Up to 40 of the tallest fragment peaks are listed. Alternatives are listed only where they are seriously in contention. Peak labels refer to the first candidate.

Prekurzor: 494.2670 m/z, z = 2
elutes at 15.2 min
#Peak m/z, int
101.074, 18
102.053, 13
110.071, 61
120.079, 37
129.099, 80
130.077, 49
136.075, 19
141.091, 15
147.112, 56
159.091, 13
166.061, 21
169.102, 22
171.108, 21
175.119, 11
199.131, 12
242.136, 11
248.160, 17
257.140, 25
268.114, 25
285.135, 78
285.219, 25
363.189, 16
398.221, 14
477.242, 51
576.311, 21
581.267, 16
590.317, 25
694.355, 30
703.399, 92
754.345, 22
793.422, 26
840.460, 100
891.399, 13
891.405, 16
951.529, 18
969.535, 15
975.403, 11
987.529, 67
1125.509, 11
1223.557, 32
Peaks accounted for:
ion	m/z
y1	147.11
y3	363.19
y5	590.32
y6	703.40
y7	840.46
b2	285.14
b3	398.22
a2	257.14
precursor	987.53
imm. H	110.07
imm. F	120.08
Candidates: {"FHLNLSEK": "99%"}
Modified residues: none
Elemental formula: C45H70N12O13
Precursor mass error: +0.9 ppm
Matched intensity: 47%
Backbone bonds with an ion: 5 of 7
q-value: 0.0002
Order taken from the database: N4-L5, S6-E7

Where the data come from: The peptides come from proteins digested with trypsin.